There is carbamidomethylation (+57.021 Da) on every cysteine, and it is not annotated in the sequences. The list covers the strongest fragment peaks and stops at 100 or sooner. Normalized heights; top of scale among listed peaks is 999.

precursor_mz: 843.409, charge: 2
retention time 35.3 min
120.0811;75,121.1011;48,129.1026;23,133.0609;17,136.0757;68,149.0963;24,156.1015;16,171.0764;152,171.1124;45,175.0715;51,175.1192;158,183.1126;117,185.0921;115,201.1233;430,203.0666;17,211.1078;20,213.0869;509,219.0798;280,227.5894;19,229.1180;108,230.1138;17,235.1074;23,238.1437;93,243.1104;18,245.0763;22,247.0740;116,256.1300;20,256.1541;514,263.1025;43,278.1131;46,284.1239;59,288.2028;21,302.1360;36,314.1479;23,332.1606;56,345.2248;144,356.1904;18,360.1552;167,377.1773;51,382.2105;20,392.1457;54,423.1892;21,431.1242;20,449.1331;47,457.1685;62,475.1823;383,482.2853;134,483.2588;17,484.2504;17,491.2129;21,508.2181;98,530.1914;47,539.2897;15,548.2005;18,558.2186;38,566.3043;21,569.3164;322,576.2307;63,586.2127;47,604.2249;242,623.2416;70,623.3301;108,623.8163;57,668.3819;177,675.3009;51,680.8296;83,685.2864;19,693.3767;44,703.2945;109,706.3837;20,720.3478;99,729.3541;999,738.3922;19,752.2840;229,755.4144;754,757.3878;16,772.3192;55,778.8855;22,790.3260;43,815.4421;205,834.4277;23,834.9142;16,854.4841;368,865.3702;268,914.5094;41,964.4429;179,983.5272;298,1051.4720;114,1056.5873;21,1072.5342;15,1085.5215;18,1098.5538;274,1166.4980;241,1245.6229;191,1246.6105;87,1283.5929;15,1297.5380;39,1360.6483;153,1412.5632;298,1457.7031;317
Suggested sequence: EVPDFDEVSVSHGIR
Match confidence: 99%
Mods: none | Monoisotopic mass: 1684.8057 Da | Share of listed intensity explained: 60% | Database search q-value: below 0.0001 | Protein match: Lipoprotein (MXAN_0022, Q1DGB8) | Order taken from the database: none
Explained peaks:
mz,ion
120.0811,immonium F
171.1124,GI internal
175.1192,y1
185.0921,PD-CO internal
201.1233,a2
211.1078,b2-H2O
213.0869,PD internal
229.1180,b2
235.1074,DF-CO internal
245.0763,DE internal
263.1025,DF internal
288.2028,y2
345.2248,y3
360.1552,PDF internal
392.1457,FDE internal
423.1892,b4-H2O
475.1823,PDFD internal
482.2853,y4
483.2588,y9-H2O(2+)
491.2129,FDEV internal
569.3164,y5
604.2249,PDFDE internal
668.3819,y6
675.3009,a6
680.8296,y12(2+)
685.2864,b6-H2O
703.2945,b6
720.3478,y13-H2O(2+)
729.3541,y13(2+)
738.3922,y7-NH3
755.4144,y7
778.8855,y14(2+)
854.4841,y8
983.5272,y9
1098.5538,y10
1245.6229,y11
1360.6483,y12
1457.7031,y13

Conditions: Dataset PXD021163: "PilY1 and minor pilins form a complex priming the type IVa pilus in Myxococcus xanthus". The sample under study is from Myxococcus xanthus DK 1622. Experimental condition: strain: DK1622 derivative. Cleaved with trypsin. Run on Q Exactive.